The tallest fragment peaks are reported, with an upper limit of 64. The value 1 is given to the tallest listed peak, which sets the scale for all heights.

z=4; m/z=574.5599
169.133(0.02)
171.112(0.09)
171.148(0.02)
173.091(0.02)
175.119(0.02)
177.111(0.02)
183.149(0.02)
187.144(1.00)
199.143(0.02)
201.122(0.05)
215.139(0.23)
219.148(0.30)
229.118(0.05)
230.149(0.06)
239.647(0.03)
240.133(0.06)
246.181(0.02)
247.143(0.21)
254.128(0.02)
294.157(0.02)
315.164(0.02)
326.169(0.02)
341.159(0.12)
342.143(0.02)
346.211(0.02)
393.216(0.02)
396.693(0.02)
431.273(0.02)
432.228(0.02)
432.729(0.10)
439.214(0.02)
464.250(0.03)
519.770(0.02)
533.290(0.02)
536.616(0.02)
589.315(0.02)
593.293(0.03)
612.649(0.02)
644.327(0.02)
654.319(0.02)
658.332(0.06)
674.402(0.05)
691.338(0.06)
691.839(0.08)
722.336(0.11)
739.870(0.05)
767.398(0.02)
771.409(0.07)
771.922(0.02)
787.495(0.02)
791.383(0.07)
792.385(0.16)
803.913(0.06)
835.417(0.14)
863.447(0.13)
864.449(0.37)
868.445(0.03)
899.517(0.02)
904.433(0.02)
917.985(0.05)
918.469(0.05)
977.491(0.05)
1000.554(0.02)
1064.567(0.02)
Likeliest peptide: TIFVVEKGDEITKLEEAM(+15.99)VK [confident, 99%]
Monoisotopic mass: 2294.2080 Da | Precursor mass error: +1.1 ppm | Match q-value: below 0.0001 | Protein: Eukaryotic translation initiation factor 3 subunit C (NIP1, P32497) | Protein's organism: Saccharomyces cerevisiae | Order not fixed by the main ion series: T1-I2, F3-V4, G8-I11, T12-K13, V19-K20
Fragment annotation: {"a(2)": 187.144, "FV-28 internal": 219.148, "b(2)": 215.139, "FV internal": 247.143, "y(7)": 835.417, "y(6)": 722.336, "b(12)-17^2": 658.332, "y(14)^2": 803.913, "TK internal": 230.149, "y(13)^2": 739.870, "VE internal": 229.118, "VE-28 internal": 201.122, "y(16)^2": 917.985, "y(4)": 464.250, "y(15)^2": 868.445, "y(5)": 593.293, "y(14)-64^2": 771.922, "y(9)": 1064.567, "y(2)": 246.181, "FVV internal": 346.211, "VV-28 internal": 171.148, "y(8)-64": 899.517, "y(3)": 393.216, "VV internal": 199.143, "EKG internal": 315.164}

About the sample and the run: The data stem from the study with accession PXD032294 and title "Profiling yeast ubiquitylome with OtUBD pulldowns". Origin (species): Saccharomyces cerevisiae. The digesting enzyme was trypsin. Measured on Q Exactive.